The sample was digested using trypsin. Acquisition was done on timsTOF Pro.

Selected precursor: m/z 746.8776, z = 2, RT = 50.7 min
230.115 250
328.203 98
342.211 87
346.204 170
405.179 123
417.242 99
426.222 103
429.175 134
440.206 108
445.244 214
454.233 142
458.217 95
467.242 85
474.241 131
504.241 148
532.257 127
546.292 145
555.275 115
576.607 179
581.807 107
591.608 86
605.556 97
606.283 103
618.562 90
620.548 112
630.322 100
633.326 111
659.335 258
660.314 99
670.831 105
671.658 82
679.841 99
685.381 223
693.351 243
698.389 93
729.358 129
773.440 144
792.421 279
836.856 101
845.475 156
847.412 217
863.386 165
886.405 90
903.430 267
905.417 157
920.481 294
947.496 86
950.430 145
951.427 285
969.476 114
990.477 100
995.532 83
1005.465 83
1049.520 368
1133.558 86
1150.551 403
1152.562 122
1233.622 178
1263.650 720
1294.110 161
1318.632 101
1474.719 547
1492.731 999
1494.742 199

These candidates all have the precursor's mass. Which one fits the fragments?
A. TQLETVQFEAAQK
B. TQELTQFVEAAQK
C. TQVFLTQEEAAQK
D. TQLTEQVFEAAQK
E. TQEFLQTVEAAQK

D, TQLTEQVFEAAQK. Tally of matched b and y ions: 9 for A, 8 for B, 6 for C, 11 for D and 6 for E.

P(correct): 99%
Matched peaks:
y11: 1263.650
y10: 1150.551
y9: 1049.520
y8: 920.481
y7: 792.421
b2: 230.115
y6: 693.351
y3: 346.204
internal-EQVF: 504.241
y5: 546.292
b5-18: 555.275
y4: 417.242
y10-17: 1133.558
b8: 947.496